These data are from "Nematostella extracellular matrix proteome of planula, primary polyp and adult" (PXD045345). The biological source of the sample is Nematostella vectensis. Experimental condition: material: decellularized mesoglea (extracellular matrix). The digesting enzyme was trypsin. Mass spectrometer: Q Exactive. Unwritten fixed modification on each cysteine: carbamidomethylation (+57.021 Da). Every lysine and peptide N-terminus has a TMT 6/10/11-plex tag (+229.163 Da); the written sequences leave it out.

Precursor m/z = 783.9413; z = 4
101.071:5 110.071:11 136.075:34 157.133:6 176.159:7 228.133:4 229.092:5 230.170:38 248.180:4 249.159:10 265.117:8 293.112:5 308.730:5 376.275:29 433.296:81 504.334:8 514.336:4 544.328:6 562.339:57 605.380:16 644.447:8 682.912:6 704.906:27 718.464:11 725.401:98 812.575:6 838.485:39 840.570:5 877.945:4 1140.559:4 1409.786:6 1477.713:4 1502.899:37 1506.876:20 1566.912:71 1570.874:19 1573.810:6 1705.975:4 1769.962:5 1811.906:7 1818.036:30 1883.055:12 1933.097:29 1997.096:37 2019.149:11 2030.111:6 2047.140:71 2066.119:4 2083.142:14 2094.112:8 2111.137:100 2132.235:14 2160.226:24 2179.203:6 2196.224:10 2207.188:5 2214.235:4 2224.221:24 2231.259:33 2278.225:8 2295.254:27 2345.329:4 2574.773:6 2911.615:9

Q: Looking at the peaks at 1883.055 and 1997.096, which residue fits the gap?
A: Peak-to-peak difference 114.041; matches asparagine (N), residue mass 114.043.

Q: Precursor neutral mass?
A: The neutral mass is 3131.736 Da, from (m/z − 1.00728) × 4.

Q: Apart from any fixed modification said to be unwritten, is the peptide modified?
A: Yes, oxidation on M8.

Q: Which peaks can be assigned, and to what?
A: y1 = 376.275 | y2 = 433.296 | y3 = 562.339 | y4 = 725.401 | y5 = 838.485 | b2 = 644.447 | b4 = 840.570 | b11 = 1570.874 | b13 = 1769.962 | b14 = 1883.055 | b15 = 1997.096 | b16 = 2111.137 | b17 = 2224.221 | b18 = 2295.254 | y3-H2O = 544.328 | b11-CH4SO = 1506.876 | b13-CH4SO = 1705.975 | b15-CH4SO = 1933.097 | b16-CH4SO = 2047.140 | b16-NH3 = 2094.112 | b17-CH4SO = 2160.226 | b17-NH3 = 2207.188 | b18-CH4SO = 2231.259 | b18-NH3 = 2278.225 | a4 = 812.575 | a16 = 2083.142 | a17 = 2196.224 | internal LN = 228.133 | internal NN = 229.092 | internal YE-CO = 265.117 | internal YE = 293.112 | imm Q = 101.071 | imm Y = 136.075 | intact tag = 230.170

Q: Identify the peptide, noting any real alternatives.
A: GKPVAGSM(ox)RPDQALNNLAIYEGK (99%)

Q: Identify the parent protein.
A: Dynein heavy chain, cytoplasmic (NEMVEDRAFT_v1g241316, A7RXA1), residues 1270 to 1292.

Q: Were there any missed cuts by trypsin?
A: None were missed.